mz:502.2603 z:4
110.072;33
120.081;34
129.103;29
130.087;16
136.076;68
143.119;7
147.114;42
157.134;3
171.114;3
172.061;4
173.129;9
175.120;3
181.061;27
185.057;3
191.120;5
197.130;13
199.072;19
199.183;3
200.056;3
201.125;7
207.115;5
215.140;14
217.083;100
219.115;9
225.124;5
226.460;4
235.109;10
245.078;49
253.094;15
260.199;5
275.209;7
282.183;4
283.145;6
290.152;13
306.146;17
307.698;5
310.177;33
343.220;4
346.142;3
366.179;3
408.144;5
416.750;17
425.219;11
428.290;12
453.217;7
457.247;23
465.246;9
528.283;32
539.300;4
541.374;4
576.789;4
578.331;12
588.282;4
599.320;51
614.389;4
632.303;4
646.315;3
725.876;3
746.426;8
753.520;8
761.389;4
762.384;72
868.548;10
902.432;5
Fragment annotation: 147.114 -> y1+, 275.209 -> y2+, 902.432 -> y9+, 576.789 -> y11++, 465.246 -> y13+++, 725.876 -> y14++, 761.389 -> y15++, 129.103 -> y1-H2O+, 130.087 -> y1-NH3+, 632.303 -> y12-NH3++, 225.124 -> b2-H2O+, 215.140 -> a2+, 110.072 -> immonium H
Candidate peptides:
* ELELAGIQHIGGPEDGDKK | 90%
Modifications: none | Molecular formula: C86H140N24O31 | Calculated monoisotopic mass: 2005.0116 Da | Error: +0.2 ppm | Intensity explained: 18% | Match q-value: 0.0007

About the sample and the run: Protein cleavage by trypsin. Fragmentation was carried out by HCD.